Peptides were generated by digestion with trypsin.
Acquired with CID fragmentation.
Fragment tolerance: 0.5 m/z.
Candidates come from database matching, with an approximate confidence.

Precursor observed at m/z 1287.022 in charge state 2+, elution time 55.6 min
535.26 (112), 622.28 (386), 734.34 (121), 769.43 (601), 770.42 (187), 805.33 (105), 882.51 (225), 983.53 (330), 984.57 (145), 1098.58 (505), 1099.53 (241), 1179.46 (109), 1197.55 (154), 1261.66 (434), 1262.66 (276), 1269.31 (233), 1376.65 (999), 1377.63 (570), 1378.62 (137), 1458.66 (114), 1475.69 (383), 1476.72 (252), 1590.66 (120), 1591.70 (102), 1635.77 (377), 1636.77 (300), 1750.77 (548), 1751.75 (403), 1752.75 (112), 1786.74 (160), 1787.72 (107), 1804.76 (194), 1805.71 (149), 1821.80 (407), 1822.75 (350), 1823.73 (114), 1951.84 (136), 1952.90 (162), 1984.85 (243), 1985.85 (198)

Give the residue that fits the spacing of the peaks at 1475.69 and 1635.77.
Between the peaks lies a gap of 160.08, matching cysteine (C) with carbamidomethylation, for which the residue mass is 160.03.

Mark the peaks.
y5 535.26, y6 622.28, y7 769.43, y8 882.51, y9 983.53, y10 1098.58, y11 1261.66, y12 1376.65, y13 1475.69, y14 1635.77, y15 1750.77, y16 1821.80, y17 1984.85, b10 1197.55, b13 1590.66, b15 1804.76, b16 1951.84, y13-NH3 1458.66, b6-H2O 734.34, b7-H2O 805.33, b10-H2O 1179.46, b15-H2O 1786.74, y7 M+1 770.42, y9 M+1 984.57, y10 M+1 1099.53, y11 M+1 1262.66, y12 M+1 1377.63, y13 M+1 1476.72, b13 M+1 1591.70, y14 M+1 1636.77, y15 M+1 1751.75, b15-H2O M+1 1787.72, b15 M+1 1805.71, y16 M+1 1822.75, b16 M+1 1952.90, y17 M+1 1985.85

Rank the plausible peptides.
1) EGWSEYADC[+57.0215]VDYDTLFSSSEGR 0.99

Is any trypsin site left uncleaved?
None present.

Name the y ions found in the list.
y5, y6, y7, y8, y9, y10, y11, y12, y13, y14, y15, y16 and y17.

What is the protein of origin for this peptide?
Misato Segment II tubulin-like domain-containing protein (CHLRE_01g043700v5, A0A2K3E7N0), residues 35 to 56.